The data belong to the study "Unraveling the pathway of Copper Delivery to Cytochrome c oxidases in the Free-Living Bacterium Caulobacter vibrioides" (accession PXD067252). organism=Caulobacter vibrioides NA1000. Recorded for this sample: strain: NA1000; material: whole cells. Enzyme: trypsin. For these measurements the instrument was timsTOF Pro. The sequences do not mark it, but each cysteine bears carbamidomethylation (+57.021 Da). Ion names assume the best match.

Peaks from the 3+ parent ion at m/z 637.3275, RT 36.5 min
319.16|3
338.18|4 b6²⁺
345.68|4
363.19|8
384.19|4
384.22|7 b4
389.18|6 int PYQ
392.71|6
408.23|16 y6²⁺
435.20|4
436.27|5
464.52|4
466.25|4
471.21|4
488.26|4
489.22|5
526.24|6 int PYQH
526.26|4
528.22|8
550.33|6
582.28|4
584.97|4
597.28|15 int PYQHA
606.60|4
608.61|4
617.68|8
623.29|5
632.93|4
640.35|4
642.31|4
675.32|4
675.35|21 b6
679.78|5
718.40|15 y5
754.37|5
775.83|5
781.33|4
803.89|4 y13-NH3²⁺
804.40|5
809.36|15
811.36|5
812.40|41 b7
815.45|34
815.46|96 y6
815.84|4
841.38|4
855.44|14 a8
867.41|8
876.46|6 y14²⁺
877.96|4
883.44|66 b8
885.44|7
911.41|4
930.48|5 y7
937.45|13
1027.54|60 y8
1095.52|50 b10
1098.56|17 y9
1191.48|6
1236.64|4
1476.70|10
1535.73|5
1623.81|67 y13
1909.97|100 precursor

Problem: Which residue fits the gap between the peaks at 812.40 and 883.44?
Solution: Observed 71.04, residue mass 71.04, matched to alanine (A).

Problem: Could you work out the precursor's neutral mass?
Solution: 1908.961 Da; that is (m/z − 1.00728) times 3.

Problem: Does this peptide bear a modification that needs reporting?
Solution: No modification to report.

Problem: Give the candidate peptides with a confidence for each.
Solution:
1) SAKPYQHAPDPPWIFR (99%)

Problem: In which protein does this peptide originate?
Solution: Methylmalonyl-CoA mutase MeaA-like protein (CCNA_03177, A0A0H3CCK3), residues 2 to 17.